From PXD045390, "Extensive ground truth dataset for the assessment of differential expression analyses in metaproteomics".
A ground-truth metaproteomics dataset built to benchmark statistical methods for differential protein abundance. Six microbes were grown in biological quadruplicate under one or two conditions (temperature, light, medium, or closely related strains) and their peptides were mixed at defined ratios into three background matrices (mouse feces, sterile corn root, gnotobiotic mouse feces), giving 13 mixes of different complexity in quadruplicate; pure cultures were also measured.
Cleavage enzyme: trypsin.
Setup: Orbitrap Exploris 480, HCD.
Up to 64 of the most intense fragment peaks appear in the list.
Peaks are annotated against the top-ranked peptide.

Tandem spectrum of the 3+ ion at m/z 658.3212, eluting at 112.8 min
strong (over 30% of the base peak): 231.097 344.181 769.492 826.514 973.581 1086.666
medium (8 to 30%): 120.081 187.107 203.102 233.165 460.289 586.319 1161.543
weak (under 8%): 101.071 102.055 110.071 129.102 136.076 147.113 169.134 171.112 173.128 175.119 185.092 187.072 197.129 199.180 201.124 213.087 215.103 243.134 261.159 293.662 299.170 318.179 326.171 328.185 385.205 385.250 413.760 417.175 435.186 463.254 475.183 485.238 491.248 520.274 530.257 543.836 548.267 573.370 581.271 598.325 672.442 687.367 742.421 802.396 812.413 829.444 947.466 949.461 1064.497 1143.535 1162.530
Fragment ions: 102.06 -> E immonium | 120.08 -> F immonium | 129.10 -> y1-H2O | 147.11 -> y1 | 187.11 -> a2 | 215.10 -> b2 | 293.66 -> y5++ | 328.19 -> b3 | 344.18 -> y6++ | 385.21 -> b4 | 581.27 -> y10++ | 586.32 -> y5 | 687.37 -> y6 | 802.40 -> y7 | 812.41 -> b9 | 949.46 -> y8 | 1064.50 -> y9 | 1143.54 -> y10-H2O | 1161.54 -> y10
Top hit: DVIGLGAGEPDFDTPDNIK (prob. 0.99)
PTMs: none
Chemical formula: C86H133N21O32
Precursor error: -0.4 ppm
Matched intensity: 21%
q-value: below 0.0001
Observed mass: 1971.942 Da
Order taken from the database: D1-V2, L5-E9, P15-I18
Further peaks fit a co-eluting peptide: TEIFGPVLSVVR/2 at m/z 658.88, with 175.12 -> y1 | 231.10 -> b2 | 460.29 -> y4 | 491.25 -> b4 | 548.27 -> b5 | 573.37 -> y5 | 672.44 -> y6 | 769.49 -> y7 | 826.51 -> y8 | 973.58 -> y9 | 1086.67 -> y10